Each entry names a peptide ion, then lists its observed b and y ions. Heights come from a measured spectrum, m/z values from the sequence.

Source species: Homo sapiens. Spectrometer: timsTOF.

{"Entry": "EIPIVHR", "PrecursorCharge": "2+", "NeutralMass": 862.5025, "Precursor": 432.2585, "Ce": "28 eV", "msms": [[243.134, 5, "b2"], [312.178, 11, "y2"], [340.187, 6, "b3"], [411.246, 10, "y3"], [453.271, 6, "b4"], [524.330, 22, "y4"], [621.383, 100, "y5"]]}

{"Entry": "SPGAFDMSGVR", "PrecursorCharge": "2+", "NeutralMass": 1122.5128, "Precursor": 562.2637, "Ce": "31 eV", "msms": [[242.114, 54, "b3"], [274.187, 25, "y2"], [313.151, 42, "b4"], [331.209, 7, "y3"], [418.241, 38, "y4"], [460.219, 17, "b5"], [549.281, 41, "y5"], [575.246, 28, "b6"], [664.308, 67, "y6"], [706.286, 25, "b7"], [811.377, 100, "y7"], [850.340, 14, "b9"], [882.414, 38, "y8"], [939.435, 83, "y9"], [949.408, 11, "b10"], [1036.488, 13, "y10"]]}

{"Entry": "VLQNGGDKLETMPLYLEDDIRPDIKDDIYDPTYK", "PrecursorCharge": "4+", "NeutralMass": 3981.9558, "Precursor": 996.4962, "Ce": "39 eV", "msms": [[508.277, 89, "y4"], [527.780, 23, "b10^2"], [578.304, 76, "b11^2"], [623.304, 52, "y5"], [684.331, 35, "b7"], [685.846, 80, "y11^2"], [748.893, 82, "b14^2"], [786.367, 18, "y6"], [812.426, 42, "b8"], [830.424, 22, "b15^2"], [926.478, 57, "y15^2"], [1014.478, 34, "y8"], [1041.505, 92, "y17^2"], [1054.553, 33, "b10"], [1066.514, 100, "b19^2"], [1106.026, 93, "y18^2"], [1155.600, 31, "b11"], [1162.568, 64, "y19^2"], [1244.100, 54, "y20^2"], [1257.600, 65, "y10"], [1286.641, 31, "b12"], [1300.642, 60, "y21^2"], [1307.147, 30, "b23^2"], [1349.168, 53, "y22^2"]]}

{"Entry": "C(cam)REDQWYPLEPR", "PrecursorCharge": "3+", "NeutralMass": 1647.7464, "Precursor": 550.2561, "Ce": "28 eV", "msms": [[272.172, 48, "y2"], [306.179, 83, "y5^2"], [345.137, 34, "b5^2"], [387.711, 28, "y6^2"], [401.214, 30, "y3"], [438.177, 40, "b6^2"], [446.182, 23, "b3"], [514.298, 35, "y4"], [519.709, 41, "b7^2"], [561.209, 20, "b4"], [568.235, 19, "b8^2"], [602.293, 24, "y9^2"], [611.351, 100, "y5"], [689.267, 28, "b5"], [689.298, 28, "b10^2"], [774.414, 29, "y6"], [875.346, 98, "b6"], [960.494, 24, "y7"], [1038.410, 12, "b7"]]}

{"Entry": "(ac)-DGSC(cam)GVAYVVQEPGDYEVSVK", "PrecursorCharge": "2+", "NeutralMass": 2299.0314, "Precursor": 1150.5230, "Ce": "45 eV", "msms": [[333.213, 28, "y3"], [462.129, 52, "b4"], [561.324, 60, "y5"], [618.219, 100, "b6"], [689.256, 63, "b7"], [852.319, 27, "b8"], [896.436, 51, "y8"], [951.388, 31, "b9"], [993.489, 30, "y9"], [1050.456, 23, "b10"], [1122.531, 20, "y10"], [1250.590, 46, "y11"], [1307.557, 31, "b12"], [1349.658, 65, "y12"], [1611.790, 15, "y14"], [1682.827, 37, "y15"]]}

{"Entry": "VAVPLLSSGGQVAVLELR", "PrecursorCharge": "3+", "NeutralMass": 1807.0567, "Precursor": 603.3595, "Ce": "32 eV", "msms": [[288.203, 46, "y2"], [367.234, 25, "b4"], [417.246, 22, "y3"], [480.318, 26, "b5"], [530.330, 37, "y4"], [593.402, 36, "b6"], [608.338, 19, "y12^2"], [629.398, 68, "y5"], [680.434, 37, "b7"], [700.435, 100, "y6"], [767.466, 15, "b8"], [769.949, 28, "y15^2"], [799.504, 20, "y7"], [881.509, 37, "b10"], [1009.568, 27, "b11"], [1041.605, 42, "y10"], [1108.636, 27, "b12"], [1128.637, 35, "y11"], [1179.673, 11, "b13"], [1215.669, 11, "y12"], [1328.753, 22, "y13"]]}

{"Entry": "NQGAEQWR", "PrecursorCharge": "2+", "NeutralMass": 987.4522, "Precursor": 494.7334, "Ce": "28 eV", "msms": [[243.109, 17, "b2"], [300.130, 9, "b3"], [361.198, 20, "y2"], [489.257, 28, "y3"], [500.210, 17, "b5"], [618.299, 27, "y4"], [689.337, 28, "y5"], [746.358, 100, "y6"], [874.417, 16, "y7"]]}

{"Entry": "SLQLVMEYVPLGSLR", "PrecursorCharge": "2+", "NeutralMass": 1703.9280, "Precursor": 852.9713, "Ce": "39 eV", "msms": [[288.203, 28, "y2"], [329.182, 50, "b3"], [375.235, 15, "y3"], [432.257, 11, "y4"], [442.266, 66, "b4"], [541.334, 100, "b5"], [545.341, 30, "y5"], [642.393, 93, "y6"], [672.375, 25, "b6"], [741.462, 40, "y7"], [801.417, 8, "b7"], [904.525, 13, "y8"], [964.481, 33, "b8"], [1033.568, 18, "y9"], [1063.549, 15, "b9"], [1164.608, 60, "y10"], [1263.677, 31, "y11"], [1376.761, 24, "y12"]]}

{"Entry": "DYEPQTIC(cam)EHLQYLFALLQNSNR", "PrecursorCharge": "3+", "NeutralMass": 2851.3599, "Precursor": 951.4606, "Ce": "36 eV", "msms": [[289.162, 47, "y2"], [408.140, 72, "b3"], [490.237, 50, "y4"], [618.295, 63, "y5"], [633.251, 39, "b5"], [669.862, 69, "y11^2"], [731.379, 50, "y6"], [790.433, 90, "y13^2"], [839.364, 71, "b13^2"], [844.464, 57, "y7"], [847.383, 38, "b7"], [915.501, 61, "y8"], [969.441, 70, "b15^2"], [1003.499, 77, "y16^2"], [1004.959, 69, "b16^2"], [1007.414, 34, "b8"], [1060.041, 100, "y17^2"], [1061.501, 60, "b17^2"], [1062.569, 51, "y9"], [1110.565, 60, "y18^2"], [1118.043, 65, "b18^2"], [1223.121, 43, "y20^2"], [1287.642, 51, "y21^2"], [1386.599, 36, "b11"]]}

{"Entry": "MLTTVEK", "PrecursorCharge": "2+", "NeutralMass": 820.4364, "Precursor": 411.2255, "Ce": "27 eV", "msms": [[245.132, 82, "b2"], [447.227, 32, "b4"], [476.271, 85, "y4"], [546.296, 81, "b5"], [577.319, 89, "y5"], [675.338, 41, "b6"], [690.403, 100, "y6"]]}

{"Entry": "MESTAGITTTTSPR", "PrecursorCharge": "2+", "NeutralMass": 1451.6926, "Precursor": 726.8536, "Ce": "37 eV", "msms": [[261.090, 20, "b2"], [348.122, 45, "b3"], [460.251, 21, "y4"], [561.299, 15, "y5"], [577.229, 29, "b6"], [662.347, 37, "y6"], [690.313, 22, "b7"], [763.394, 29, "y7"], [876.479, 8, "y8"], [933.500, 100, "y9"], [1004.537, 8, "y10"], [1105.585, 33, "y11"], [1192.617, 18, "y12"], [1321.659, 22, "y13"]]}

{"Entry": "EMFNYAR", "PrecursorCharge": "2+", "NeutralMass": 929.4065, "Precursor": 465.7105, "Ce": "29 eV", "msms": [[246.156, 10, "y2"], [261.090, 22, "b2"], [409.219, 20, "y3"], [523.262, 100, "y4"], [670.331, 81, "y5"], [801.371, 13, "y6"]]}